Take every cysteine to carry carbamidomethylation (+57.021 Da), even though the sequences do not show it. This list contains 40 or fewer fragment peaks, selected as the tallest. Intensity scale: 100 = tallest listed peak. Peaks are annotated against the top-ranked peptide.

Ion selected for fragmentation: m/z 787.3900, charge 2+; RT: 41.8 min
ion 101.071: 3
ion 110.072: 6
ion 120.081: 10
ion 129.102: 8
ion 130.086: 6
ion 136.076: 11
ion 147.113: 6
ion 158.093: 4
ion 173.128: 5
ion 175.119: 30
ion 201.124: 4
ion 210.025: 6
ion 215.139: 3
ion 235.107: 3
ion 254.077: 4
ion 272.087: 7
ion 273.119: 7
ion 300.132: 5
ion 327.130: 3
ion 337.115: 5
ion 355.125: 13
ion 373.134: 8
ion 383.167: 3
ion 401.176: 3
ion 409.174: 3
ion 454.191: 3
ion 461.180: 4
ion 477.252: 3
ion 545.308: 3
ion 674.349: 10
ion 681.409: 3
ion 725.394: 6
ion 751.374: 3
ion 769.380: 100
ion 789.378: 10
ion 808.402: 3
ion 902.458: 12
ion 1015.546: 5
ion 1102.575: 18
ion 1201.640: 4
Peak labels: 175.119 y1 | 545.308 y4 | 674.349 y5 | 789.378 y6 | 902.458 y7 | 1015.546 y8 | 1102.575 y9 | 1201.640 y10 | 272.087 b2 | 373.134 b3 | 158.093 y1-17 | 254.077 b2-18 | 355.125 b3-18 | 454.191 b4-18 | 101.071 imm(Q)
Top candidate: (+42.01)-DNTVSIIDEEQLR (firm, 99%)
PTMs: acetylation on the N-terminus | Calculated monoisotopic mass: 1572.7631 Da | Matched intensity: 38% | Organism: Homo sapiens | Order taken from the database: D1-N2, E10-L12

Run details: The origin of the sample is Homo sapiens. The sample: material: ejaculated spermatozoa. The sample was digested using trypsin. Peptide fragmentation: HCD.